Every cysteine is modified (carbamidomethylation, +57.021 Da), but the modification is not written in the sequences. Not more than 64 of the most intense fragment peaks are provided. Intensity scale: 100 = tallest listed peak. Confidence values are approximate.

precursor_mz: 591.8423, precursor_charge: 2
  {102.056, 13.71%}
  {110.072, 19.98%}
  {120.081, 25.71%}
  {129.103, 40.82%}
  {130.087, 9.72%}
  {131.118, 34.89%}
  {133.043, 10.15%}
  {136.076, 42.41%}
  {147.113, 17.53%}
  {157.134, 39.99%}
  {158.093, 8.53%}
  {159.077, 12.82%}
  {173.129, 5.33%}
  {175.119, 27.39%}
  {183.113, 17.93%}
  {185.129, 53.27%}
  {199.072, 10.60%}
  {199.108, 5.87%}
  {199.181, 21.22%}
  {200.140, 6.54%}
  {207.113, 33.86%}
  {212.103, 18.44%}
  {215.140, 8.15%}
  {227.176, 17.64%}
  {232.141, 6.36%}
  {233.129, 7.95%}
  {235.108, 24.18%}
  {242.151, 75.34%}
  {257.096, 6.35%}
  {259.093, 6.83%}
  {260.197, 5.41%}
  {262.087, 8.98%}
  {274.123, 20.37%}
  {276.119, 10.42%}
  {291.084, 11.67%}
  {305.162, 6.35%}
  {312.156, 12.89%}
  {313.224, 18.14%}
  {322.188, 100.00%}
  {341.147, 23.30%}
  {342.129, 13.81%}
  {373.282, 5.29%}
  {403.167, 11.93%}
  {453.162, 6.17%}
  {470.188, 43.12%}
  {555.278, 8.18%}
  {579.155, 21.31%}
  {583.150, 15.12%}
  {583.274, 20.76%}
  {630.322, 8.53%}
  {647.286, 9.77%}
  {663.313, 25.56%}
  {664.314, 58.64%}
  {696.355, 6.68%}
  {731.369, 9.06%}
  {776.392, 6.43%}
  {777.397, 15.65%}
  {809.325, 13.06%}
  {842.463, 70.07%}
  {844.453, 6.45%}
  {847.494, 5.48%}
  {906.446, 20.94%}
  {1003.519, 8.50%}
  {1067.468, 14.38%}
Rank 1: IAGVPNEEILK, 99%
Modified residues: none
Error: +3.8 ppm
Share of listed intensity explained: 33%
Cleavages seen: 6 of 10
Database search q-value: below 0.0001
Neutral mass: 1181.670 Da
Annotation: Imm-E at 102.056 | y1-H2O at 129.103 | y1-NH3 at 130.087 | y1 at 147.113 | a2 at 157.134 | b2 at 185.129 | b3 at 242.151 | y2 at 260.197 | int. PNE at 341.147 | y3 at 373.282 | int. PNEE at 470.188 | int. PNEEI at 583.274 | int. PNEEIL at 696.355 | y7 at 842.463

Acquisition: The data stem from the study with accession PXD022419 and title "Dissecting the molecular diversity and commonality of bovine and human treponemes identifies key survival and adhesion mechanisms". Conditions of this sample: material: cell pellet. Protein digestion was performed with trypsin. MS/MS acquired on Q Exactive.